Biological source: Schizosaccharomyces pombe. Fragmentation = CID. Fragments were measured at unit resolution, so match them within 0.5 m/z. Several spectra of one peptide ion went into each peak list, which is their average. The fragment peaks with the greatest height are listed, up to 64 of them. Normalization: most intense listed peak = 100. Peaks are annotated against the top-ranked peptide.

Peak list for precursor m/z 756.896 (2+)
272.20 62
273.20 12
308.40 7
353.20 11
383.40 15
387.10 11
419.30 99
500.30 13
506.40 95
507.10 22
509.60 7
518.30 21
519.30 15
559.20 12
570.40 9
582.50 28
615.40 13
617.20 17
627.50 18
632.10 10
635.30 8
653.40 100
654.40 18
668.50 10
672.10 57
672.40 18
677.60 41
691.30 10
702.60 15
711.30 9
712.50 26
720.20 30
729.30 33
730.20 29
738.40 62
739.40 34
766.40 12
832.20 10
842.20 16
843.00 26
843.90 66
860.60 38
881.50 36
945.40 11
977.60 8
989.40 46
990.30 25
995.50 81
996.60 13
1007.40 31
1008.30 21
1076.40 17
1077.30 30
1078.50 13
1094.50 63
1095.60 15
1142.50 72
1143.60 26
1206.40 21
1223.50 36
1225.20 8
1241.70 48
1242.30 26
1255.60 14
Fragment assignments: y5 at 653.40 | y3 at 419.30 | y4 at 506.40 | y8 at 995.50 | y9 at 1142.50 | b10 at 1094.50 | y2 at 272.20 | y11²⁺ at 672.10 | b11 at 1241.70 | b8 at 860.60 | y7 at 881.50 | y9+i at 1143.60 | b5 at 518.30 | y5+i at 654.40 | b10+i at 1095.60 | y10 at 1255.60 | y8+i at 996.60 | b6-NH3 at 615.40 | b5-H2O at 500.30 | y6 at 766.40 | b4-H2O at 353.20 | y8-H2O at 977.60
Interpretation: GLSLFNDLFSFPR, confident
Share of listed intensity explained: 50%
Bonds covered: 10 of 12
Organism: Schizosaccharomyces pombe
Order not fixed by the main ion series: G1-L2, P12-R13